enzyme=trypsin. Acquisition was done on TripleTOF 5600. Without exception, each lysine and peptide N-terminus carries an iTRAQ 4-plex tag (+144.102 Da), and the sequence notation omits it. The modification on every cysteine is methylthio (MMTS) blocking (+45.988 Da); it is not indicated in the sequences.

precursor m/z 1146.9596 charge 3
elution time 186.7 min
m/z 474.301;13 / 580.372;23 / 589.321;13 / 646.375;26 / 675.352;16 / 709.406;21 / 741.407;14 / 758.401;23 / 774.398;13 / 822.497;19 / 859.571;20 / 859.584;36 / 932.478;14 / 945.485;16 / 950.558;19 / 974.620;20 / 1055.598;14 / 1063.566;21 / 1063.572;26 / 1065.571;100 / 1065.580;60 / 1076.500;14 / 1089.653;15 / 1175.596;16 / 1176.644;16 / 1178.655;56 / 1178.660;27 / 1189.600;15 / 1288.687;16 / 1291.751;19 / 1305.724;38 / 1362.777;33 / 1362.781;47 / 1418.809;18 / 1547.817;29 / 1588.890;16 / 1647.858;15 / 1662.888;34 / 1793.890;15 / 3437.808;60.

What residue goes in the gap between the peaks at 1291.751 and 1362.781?
A gap of 71.030 fits alanine (A), residue mass 71.037.

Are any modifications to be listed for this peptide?
Nope.

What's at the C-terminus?
Arginine, R.

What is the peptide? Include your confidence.
YKELQDIIAILGMDELSEDDKLLVSR, probability 0.99

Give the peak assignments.
474.301 y4, 859.584 y6, 974.620 y7, 1089.653 y8, 1305.724 y10, 1418.809 y11, 1547.817 y12, 1662.888 y13, 1793.890 y14, 580.372 b2, 709.406 b3, 822.497 b4, 950.558 b5, 1065.580 b6, 1178.660 b7, 1291.751 b8, 646.375 b8 2+, 1362.781 b9, 1288.687 y10-NH3, 1065.571 y18-H2O 2+, 1178.655 y20-H2O 2+

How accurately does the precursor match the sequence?
By calculation the m/z is 1146.9637, which means an error of -3.6 ppm.